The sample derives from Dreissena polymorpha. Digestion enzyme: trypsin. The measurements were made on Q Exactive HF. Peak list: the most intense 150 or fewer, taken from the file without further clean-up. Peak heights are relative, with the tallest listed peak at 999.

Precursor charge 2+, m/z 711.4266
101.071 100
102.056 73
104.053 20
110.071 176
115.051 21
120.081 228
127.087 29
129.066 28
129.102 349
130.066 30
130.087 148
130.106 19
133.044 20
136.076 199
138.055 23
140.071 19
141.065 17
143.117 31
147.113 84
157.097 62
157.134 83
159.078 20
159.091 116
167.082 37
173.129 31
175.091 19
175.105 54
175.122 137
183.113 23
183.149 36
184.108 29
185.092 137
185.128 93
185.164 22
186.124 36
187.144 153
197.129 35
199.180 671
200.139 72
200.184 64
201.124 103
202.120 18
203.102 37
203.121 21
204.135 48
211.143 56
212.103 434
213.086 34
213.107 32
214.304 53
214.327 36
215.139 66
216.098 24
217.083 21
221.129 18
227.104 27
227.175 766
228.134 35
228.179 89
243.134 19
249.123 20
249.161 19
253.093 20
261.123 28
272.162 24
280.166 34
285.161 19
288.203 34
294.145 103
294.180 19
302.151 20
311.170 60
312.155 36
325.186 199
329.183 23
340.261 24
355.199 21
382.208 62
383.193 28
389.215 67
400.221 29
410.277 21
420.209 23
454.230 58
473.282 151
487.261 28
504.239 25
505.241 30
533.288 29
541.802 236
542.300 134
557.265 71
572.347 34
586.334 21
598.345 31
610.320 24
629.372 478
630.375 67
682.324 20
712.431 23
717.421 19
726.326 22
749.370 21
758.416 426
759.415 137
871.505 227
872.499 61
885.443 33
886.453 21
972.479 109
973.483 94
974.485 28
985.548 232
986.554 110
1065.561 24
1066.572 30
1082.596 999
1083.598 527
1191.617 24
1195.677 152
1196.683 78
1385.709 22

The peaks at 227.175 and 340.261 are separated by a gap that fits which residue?
The two peaks differ by 113.086; this matches leucine or isoleucine (L/I), residue mass 113.084.

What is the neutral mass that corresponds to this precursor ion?
Multiplying (m/z − 1.00728) by 2 gives a neutral mass of 1420.839 Da.

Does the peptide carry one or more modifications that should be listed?
No, there is none to report.

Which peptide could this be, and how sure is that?
IILPNIEGVGQIR, 99%

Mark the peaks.
- 175.122: y1
- 288.203: y2
- 473.282: y4
- 572.347: y5
- 629.372: y6
- 758.416: y7
- 871.505: y8
- 985.548: y9
- 1082.596: y10
- 541.802: y10++
- 1195.677: y11
- 598.345: y11++
- 227.175: b2
- 340.261: b3
- 1065.561: y10-NH3
- 533.288: y10-NH3++
- 199.180: a2
- 129.102: GV-CO internal
- 157.097: GV internal
- 183.149: LP-CO internal
- 184.108: PN-CO internal
- 200.139: NI-CO internal
- 211.143: LP internal
- 212.103: PN internal
- 215.139: IE-CO internal
- 228.134: NI internal
- 243.134: IE internal
- 325.186: LPN internal
- 454.230: PNIE internal
- 610.320: PNIEGV internal
- 101.071: immonium Q
- 102.056: immonium E
- 130.106: GV-CO internal iso1
- 200.184: a2 iso1
- 213.107: PN internal iso1
- 228.179: b2 iso1
- 542.300: y10++ iso1
- 630.375: y6 iso1
- 759.415: y7 iso1
- 986.554: y9 iso1
- 1066.572: y10-NH3 iso1
- 1083.598: y10 iso1
- 1196.683: y11 iso1